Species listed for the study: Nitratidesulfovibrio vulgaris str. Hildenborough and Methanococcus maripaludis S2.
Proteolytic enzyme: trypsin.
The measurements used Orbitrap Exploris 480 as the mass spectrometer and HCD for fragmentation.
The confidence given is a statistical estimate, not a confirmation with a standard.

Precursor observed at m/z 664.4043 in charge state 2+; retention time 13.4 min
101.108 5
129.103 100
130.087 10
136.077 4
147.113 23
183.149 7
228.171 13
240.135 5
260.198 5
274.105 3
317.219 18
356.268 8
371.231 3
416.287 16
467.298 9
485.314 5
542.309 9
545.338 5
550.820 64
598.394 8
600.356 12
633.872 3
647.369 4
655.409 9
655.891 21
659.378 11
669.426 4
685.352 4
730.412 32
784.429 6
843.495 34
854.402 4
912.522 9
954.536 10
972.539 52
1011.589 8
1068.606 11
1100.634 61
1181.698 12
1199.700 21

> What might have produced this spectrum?
KVKEIANEVGLK
Chance of being right: 99%

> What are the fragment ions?
101.11 is a1, 129.10 is y1-H2O, 130.09 is y1-NH3, 147.11 is y1, 228.17 is b2, 260.20 is y2, 317.22 is y3, 356.27 is b3, 371.23 is int KEI, 416.29 is y4, 467.30 is b4-H2O, 485.31 is b4, 542.31 is y10-NH3 2+, 550.82 is y10 2+, 598.39 is b5, 600.36 is y11 2+, 655.89 is p-NH3 2+, 659.38 is y6, 669.43 is b6, 730.41 is y7, 843.50 is y8, 912.52 is b8, 954.54 is y9-H2O, 972.54 is y9, 1011.59 is b9, 1068.61 is b10, 1100.63 is y10, 1181.70 is b11, 1199.70 is y11

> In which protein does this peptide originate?
Phosphoenolpyruvate synthase (ppsA, Q6LY97, Methanococcus maripaludis), residues 612 to 623.